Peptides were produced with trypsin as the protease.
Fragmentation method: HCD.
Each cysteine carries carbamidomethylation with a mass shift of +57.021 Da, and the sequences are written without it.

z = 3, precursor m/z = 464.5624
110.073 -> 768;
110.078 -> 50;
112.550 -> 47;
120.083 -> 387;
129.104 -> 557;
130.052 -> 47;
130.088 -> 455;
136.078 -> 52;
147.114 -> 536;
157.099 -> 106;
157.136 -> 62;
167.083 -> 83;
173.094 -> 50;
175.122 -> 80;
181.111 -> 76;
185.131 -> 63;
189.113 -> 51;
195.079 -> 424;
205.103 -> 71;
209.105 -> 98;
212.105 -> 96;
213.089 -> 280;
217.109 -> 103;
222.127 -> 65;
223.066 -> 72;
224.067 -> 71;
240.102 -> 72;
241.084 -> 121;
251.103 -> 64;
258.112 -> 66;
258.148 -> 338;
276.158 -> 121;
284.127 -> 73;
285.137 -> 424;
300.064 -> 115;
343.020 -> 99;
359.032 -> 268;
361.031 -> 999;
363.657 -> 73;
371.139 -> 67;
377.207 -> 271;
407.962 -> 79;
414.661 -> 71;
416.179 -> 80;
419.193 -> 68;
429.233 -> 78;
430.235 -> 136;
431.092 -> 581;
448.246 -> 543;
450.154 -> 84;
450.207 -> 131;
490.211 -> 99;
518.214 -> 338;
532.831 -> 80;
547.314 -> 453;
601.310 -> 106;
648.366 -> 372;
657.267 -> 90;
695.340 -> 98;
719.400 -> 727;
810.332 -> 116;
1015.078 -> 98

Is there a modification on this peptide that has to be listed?
No, none.

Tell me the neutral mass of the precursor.
Using (m/z − 1.00728) × 3, the mass is 1390.665 Da.

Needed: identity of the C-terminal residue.
Lysine (K).

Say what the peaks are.
147.114: y_1 | 276.158: y_2 | 377.207: y_3 | 448.246: y_4 | 547.314: y_5 | 648.366: y_6 | 719.400: y_7 | 258.112: b_2 | 129.104: y_1-H2O | 130.088: y_1-NH3 | 258.148: y_2-H2O | 430.235: y_4-H2O | 240.102: b_2-H2O | 241.084: b_2-NH3 | 371.139: b_3-H2O | 518.214: b_4-H2O | 363.657: b_6-H2O++ | 173.094: int AT | 181.111: int HA-CO | 209.105: int HA | 285.137: int FH | 416.179: int MFH | 110.073: H immonium | 120.083: F immonium

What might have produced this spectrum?
QEMFHATVATEK
Probability correct: 99%

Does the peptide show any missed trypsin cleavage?
No missed sites.

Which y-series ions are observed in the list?
y1, y2, y3, y4, y5, y6 and y7.